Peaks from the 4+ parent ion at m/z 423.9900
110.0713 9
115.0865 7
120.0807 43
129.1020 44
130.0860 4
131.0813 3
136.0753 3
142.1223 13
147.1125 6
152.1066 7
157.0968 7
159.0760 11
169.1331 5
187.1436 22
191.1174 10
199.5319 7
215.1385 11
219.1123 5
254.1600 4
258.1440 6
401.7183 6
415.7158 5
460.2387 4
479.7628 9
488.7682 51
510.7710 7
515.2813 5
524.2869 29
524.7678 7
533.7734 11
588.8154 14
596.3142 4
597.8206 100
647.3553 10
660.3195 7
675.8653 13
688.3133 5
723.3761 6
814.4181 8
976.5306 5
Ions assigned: {"110.0713": "immonium H", "120.0807": "immonium F", "129.1020": "y1-H2O", "130.0860": "y1-NH3", "131.0813": "int. TG-CO", "147.1125": "y1", "157.0968": "int. GV", "159.0760": "int. TG", "187.1436": "int. LT-CO", "191.1174": "y3^2", "215.1385": "int. LT", "219.1123": "int. FA", "254.1600": "int. PR", "258.1440": "int. TGV", "479.7628": "y9-H2O^2", "488.7682": "y9^2", "515.2813": "y10-H2O^2", "524.2869": "y10^2", "588.8154": "y11-H2O^2", "596.3142": "int. PRPSTG", "597.8206": "y11^2", "647.3553": "y12^2", "675.8653": "y13^2", "723.3761": "y7", "976.5306": "y9"}
Top hit: KLTGVFAPRPSTGPHK
Reliability: strong
Competing matches: nothing close
PTMs: none
Calculated mass: 1691.9471 Da
Precursor mass error: -9.6 ppm
Share of listed intensity explained: 81%
Backbone bonds with an ion: 8 of 15
Residues the ladder does not order: K1-T3, P8-R9, P10-G13, P14-H15

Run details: This sample is of Homo sapiens origin. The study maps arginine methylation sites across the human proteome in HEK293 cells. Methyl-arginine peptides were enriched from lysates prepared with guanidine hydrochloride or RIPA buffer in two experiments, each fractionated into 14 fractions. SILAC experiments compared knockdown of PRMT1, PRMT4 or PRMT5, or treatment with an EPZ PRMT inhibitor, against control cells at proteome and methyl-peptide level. Conditions of this sample: strain: HEK293; material: cells; method: SILAC labelling; fraction: 14. Frag. method: HCD.